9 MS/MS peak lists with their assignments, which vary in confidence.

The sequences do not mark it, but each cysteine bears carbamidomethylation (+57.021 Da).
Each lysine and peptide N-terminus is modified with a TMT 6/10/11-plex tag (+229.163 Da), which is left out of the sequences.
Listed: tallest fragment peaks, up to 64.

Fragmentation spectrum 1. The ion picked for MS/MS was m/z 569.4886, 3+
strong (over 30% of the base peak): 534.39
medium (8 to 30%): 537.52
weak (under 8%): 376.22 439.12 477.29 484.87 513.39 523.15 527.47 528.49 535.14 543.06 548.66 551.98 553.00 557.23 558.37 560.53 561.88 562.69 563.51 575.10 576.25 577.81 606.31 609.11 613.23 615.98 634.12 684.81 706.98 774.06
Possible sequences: none found

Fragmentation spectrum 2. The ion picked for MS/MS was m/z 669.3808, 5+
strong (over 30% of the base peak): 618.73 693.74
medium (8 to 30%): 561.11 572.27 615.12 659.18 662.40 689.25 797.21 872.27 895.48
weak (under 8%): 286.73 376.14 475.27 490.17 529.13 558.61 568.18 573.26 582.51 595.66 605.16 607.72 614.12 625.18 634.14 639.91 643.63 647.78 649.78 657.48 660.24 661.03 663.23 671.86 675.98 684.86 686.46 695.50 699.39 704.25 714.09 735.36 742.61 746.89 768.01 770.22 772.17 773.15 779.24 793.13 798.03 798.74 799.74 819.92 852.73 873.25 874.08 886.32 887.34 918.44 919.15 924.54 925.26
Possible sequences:
#1 MEAVPDTERKEEKPEVQSPVK, 0.98
Error: +0.0 ppm
Explained intensity: 19%
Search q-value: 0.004
Protein: (E3-independent) E2 ubiquitin-conjugating enzyme UBE2O (Ube2o, Q6ZPJ3)
Taxon: Mus musculus
Interpreted peaks:
* 872.27 = b6
* 895.48 = b17^3+ or y17^3+
* 561.11 = b3
* 572.27 = y3
* 659.18 = y4
* 873.25 = b6 13C
* 490.17 = b2
* 376.14 = y1
* 475.27 = y2
* 573.26 = y3 13C

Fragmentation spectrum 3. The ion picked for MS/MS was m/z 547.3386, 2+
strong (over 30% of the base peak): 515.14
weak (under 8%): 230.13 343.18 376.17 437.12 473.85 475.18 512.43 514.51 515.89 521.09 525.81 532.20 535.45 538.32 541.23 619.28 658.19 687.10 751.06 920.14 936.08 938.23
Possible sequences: none found

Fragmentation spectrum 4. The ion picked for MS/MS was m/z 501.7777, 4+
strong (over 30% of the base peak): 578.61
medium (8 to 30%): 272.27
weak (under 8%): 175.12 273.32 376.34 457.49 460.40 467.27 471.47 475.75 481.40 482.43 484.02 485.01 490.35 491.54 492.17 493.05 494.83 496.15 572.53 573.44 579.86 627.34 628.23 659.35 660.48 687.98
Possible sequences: unassigned

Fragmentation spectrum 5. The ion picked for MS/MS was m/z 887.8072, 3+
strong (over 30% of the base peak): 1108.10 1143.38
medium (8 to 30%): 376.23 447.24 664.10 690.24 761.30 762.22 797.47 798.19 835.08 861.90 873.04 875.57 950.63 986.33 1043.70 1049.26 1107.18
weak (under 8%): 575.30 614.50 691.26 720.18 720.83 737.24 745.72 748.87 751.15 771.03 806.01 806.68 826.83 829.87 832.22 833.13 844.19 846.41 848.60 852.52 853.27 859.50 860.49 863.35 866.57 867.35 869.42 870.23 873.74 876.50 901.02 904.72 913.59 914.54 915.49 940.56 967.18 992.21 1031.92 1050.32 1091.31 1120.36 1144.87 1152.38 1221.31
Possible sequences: none found

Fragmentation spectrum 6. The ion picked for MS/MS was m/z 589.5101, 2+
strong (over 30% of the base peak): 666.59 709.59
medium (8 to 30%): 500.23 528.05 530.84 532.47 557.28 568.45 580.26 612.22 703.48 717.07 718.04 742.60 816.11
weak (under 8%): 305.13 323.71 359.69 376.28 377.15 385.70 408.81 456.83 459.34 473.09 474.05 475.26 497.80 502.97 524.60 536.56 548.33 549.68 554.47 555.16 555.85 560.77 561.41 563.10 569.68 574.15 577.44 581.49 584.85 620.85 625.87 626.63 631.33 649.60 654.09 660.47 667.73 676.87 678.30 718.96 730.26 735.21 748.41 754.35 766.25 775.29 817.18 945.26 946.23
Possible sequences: unknown

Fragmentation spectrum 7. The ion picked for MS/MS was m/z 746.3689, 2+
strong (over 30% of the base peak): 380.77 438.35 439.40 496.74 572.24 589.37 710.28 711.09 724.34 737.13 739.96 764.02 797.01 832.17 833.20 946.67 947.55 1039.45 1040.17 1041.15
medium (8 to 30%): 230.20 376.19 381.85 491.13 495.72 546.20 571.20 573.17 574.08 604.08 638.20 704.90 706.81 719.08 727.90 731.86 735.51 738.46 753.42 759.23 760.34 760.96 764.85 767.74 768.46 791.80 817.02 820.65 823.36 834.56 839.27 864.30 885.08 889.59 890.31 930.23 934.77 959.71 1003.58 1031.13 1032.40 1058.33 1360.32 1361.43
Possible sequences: no peptide assigned

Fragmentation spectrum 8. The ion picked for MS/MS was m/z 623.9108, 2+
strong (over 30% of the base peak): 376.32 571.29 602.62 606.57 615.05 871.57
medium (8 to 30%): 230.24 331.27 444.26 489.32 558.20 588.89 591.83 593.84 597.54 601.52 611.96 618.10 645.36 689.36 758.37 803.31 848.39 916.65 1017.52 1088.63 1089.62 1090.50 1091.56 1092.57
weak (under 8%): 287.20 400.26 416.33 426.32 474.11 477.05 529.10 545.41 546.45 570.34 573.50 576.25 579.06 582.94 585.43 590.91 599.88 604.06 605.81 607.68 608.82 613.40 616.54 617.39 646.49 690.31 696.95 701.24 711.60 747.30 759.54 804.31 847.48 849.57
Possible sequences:
#1 TLNSLIK, 0.60
#2 TINSLIK, 0.25
These differ only by I and L, which have the same mass.
Interpreted peaks under the best match:
* 615.05 = parent-18^2+
* 602.62 = y3
* 376.32 = y1
* 871.57 = b6
* 803.31 = y5
* 916.65 = y6
* 558.20 = b3
* 758.37 = b5
* 489.32 = y2
* 331.27 = b1
* 689.36 = y4
* 444.26 = b2
* 645.36 = b4
* 416.33 = a2
* 804.31 = y5 13C
* 426.32 = b2-18
* 585.43 = y3-17
* 646.49 = b4 13C
* 759.54 = b5 13C
* 690.31 = y4 13C

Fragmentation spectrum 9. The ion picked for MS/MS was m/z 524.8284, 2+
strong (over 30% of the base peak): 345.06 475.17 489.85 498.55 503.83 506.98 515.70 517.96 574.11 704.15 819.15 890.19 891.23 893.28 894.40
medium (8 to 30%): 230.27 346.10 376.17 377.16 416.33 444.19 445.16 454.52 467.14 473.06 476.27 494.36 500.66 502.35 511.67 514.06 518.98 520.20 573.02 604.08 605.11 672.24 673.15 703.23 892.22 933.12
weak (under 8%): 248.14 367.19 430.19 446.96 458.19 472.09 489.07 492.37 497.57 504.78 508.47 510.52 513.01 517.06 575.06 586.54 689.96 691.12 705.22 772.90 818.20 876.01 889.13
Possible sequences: no peptide assigned

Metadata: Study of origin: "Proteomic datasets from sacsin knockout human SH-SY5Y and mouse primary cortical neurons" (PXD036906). Sample origin: Mus musculus. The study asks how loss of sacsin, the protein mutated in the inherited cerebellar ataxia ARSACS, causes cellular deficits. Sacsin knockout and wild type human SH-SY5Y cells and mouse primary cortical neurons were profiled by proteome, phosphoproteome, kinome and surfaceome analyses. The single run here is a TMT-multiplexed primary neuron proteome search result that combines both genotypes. The sample was digested using trypsin. The peptide ions were fragmented by CID. MS2 resolution: low (0.5 m/z tolerance).